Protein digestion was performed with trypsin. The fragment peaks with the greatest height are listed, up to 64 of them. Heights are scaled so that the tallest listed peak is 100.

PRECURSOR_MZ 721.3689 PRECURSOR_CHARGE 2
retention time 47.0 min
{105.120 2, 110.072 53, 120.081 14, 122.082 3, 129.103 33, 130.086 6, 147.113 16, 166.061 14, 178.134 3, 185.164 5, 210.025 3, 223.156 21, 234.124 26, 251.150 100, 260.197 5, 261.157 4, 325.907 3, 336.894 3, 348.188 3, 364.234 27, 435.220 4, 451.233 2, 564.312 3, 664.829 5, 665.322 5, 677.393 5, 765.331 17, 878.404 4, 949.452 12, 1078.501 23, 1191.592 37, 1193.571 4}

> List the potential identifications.
LHIEALSENSSNK - 99%

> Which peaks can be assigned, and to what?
{"147.113": "y1 +K", "261.157": "y2 +N", "348.188": "y3 +S", "435.220": "y4 +S", "765.331": "y7 +SEN", "878.404": "y8 +L", "949.452": "y9 +A", "1078.501": "y10 +E", "1191.592": "y11 +I", "664.829": "y12(2+) +H", "251.150": "b2 +LH", "364.234": "b3 +I", "564.312": "b5 +EA", "677.393": "b6 +L", "129.103": "y1-18", "130.086": "y1-17", "223.156": "a2", "451.233": "int(HIEA)", "110.072": "imm. H"}

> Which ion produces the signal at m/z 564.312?
The identity of the m/z 564.312 peak is b5: the first 5 residues (LHIEA), charge 1+.

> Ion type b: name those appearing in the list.
b2, b3, b5 and b6.

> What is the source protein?
Cupin (B0X64_02960, A0A2A6S4W4, Helicobacter pylori), residues 15 to 27; the same sequence is also encoded elsewhere (other genes: 20).

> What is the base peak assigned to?
The signal at m/z 251.150 corresponds to b2, namely the first 2 residues (LH), charge 1+.